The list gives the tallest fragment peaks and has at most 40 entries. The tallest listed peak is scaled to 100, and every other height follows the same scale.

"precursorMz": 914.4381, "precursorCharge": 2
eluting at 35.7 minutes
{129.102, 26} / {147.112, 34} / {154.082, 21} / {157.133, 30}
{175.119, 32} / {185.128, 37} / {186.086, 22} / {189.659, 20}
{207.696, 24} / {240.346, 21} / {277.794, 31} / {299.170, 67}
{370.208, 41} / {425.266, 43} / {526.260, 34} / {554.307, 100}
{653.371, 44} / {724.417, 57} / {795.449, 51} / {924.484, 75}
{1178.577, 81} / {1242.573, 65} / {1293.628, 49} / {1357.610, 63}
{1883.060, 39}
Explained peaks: 175.12 -> y1, 425.27 -> y3, 554.31 -> y4, 653.37 -> y5, 724.42 -> y6, 795.45 -> y7, 924.48 -> y8, 1242.57 -> y11, 1357.61 -> y12, 185.13 -> b2, 299.17 -> b3, 370.21 -> b4, 157.13 -> a2, 186.09 -> internal NA
Rank 1: ALNATDGNM[Oxidation]EAAVEHLR
Confidence in the match: 0.99
Mods: oxidation on M9
Chemical formula: C74H122N24O28S
Monoisotopic mass: 1826.8581 Da
Mass error: +1.9 ppm
Cleavages seen: 12 of 16
Source protein: Elongation factor Ts (tsf, B0MDL8)
Order not fixed by the main ion series: A1-L2, G7-M9, H15-L16

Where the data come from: Species in the dataset: Anaerostipes caccae and Pseudoramibacter alactolyticus. The sample: material: cells; time: mid-exponential phase. Enzyme used for proteolysis: trypsin. Mass spectrometer: Q Exactive. Fragmentation method: HCD.